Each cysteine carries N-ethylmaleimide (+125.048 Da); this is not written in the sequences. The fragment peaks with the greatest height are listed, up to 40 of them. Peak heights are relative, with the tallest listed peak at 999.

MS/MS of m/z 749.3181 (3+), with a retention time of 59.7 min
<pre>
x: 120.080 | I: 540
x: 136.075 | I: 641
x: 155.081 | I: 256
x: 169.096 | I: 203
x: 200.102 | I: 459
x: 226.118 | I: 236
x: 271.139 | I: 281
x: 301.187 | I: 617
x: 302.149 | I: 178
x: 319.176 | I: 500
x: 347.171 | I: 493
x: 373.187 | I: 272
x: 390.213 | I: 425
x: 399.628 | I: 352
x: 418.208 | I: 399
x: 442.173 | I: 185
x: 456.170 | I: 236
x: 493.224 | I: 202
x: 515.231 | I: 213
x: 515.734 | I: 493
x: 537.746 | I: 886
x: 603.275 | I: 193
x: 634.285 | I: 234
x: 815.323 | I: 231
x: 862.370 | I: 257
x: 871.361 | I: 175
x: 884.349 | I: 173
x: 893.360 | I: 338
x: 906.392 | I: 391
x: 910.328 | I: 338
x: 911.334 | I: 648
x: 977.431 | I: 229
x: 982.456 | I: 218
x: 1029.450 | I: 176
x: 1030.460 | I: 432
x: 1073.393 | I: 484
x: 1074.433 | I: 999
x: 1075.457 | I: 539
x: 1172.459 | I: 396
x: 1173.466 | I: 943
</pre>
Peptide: AGAFAPNDIYVPAGNTGM[+15.9949]EPGK with an iron(III) ion in place of three protons (+52.911 Da); the site is not settled
Confidence in the match: about even, 40%
Next best: another sequence or form, about even, 60%
Precursor neutral mass: 2244.932 Da
Identified fragments: 120.080 immonium F, 136.075 immonium Y, 200.102 b3, 226.118 int PAG, 301.187 y3, 319.176 a4, 347.171 b4, 390.213 a5, 418.208 b5, 537.746 y11++, 634.285 y6, 906.392 y9, 910.328 b9, 977.431 y10, 1073.393 b10, 1172.459 b11

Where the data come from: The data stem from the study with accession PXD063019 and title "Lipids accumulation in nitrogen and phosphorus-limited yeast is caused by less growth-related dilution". Species listed for the study: Yarrowia lipolytica and Rhodotorula toruloides. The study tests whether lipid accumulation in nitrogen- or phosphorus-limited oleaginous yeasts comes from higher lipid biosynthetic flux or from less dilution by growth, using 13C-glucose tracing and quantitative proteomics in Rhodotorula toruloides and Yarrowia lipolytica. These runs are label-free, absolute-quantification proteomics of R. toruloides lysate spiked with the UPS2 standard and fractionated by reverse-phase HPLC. Sample conditions: strain: IFO0880; material: cells; method: label-free data-dependent acquisition, Orbitrap Fusion Lumos. Protease for the digest: trypsin. The peptide ions were fragmented by HCD.